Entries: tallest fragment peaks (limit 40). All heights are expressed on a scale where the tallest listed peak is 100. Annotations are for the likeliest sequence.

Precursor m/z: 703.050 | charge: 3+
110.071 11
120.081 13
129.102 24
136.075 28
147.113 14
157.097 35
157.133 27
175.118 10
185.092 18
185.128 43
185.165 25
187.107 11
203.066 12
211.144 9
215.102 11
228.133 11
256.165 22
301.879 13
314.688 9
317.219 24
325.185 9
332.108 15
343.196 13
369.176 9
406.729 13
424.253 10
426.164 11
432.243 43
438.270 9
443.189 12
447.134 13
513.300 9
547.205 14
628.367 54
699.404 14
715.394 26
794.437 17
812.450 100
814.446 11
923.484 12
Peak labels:
ion	m/z
y8	812.450
y6	628.367
b2	185.128
y4	432.243
int PS-28	157.097
a2	157.133
y7	715.394
y3	317.219
y1-18	129.102
b3	256.165
int PS	185.092
y8-18	794.437
y1	147.113
b4	343.196
y8^2	406.729
int QQAD	443.189
y9-17	923.484
int DV-28	187.107
int DV	215.102
int VQ	228.133
b4-18	325.185
b6	513.300
y6^2	314.688
int PVN(deam)G	369.176
b5-18	438.270
ID: ALASLGIQQADVQPSPVN(deam)GLK
Assignment confidence: 0.98
Calculated monoisotopic mass: 2106.1321 Da; Matched intensity: 74%; Bonds covered: 10 of 20; Order taken from the database: A1-L2, L5-G6, I7-Q13, P16-V17, G19-L20

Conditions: Digestion enzyme: trypsin. Measured on Q Exactive (HCD).